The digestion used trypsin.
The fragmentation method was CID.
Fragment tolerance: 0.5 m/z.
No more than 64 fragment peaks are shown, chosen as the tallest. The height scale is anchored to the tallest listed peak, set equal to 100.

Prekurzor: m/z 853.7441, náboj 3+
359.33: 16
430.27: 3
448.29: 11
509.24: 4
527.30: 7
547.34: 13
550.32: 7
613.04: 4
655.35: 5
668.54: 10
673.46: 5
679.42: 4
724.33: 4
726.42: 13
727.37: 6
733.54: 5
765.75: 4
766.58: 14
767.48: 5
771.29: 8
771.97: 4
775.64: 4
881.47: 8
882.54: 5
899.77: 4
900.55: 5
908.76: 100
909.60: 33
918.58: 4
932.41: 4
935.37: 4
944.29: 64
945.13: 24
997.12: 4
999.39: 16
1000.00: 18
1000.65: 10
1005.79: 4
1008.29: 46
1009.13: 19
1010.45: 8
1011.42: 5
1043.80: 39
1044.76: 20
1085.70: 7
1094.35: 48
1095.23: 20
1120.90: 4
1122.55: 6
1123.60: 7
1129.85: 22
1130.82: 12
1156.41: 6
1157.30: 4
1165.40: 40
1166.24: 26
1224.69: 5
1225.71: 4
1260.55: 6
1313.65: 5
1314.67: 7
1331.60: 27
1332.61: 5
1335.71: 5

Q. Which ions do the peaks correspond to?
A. 550.32 -> y_5, 679.42 -> y_6, 881.47 -> y_8, 1010.45 -> y_9, 1123.60 -> y_10, 1335.71 -> y_12, 668.54 -> y_12++, 908.76 -> y_16++, 944.29 -> y_17++, 1008.29 -> y_18++, 1043.80 -> y_19++, 1094.35 -> y_20++, 1129.85 -> y_21++, 1165.40 -> y_22++, 673.46 -> b_7, 1224.69 -> b_12, 613.04 -> b_12++, 775.64 -> b_15++, 527.30 -> b_6-H2O, 655.35 -> b_7-H2O, 726.42 -> b_8-H2O, 766.58 -> b_15-H2O++ or y_7, 999.39 -> y_18-H2O++ or y_18-NH3++, 882.54 -> y_8 iso1, 1011.42 -> y_9 iso1, 1225.71 -> b_12 iso1

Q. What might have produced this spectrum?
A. TEAATAQAPVRQPDIEDSEGFNGR
Probability correct: 0.99

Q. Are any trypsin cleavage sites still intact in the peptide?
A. Missed cleavage count: 1; located after R11.

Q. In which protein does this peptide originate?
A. DUF3108 domain-containing protein (Bd1501, Q6MMX2, Bdellovibrio bacteriovorus), residues 119 to 142.

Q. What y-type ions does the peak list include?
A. y5, y6, y8, y9, y10, y12, y16, y17, y18, y19, y20, y21 and y22.

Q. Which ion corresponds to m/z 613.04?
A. m/z 613.04 is b_12++: the first 12 residues (TEAATAQAPVRQ), charge 2+.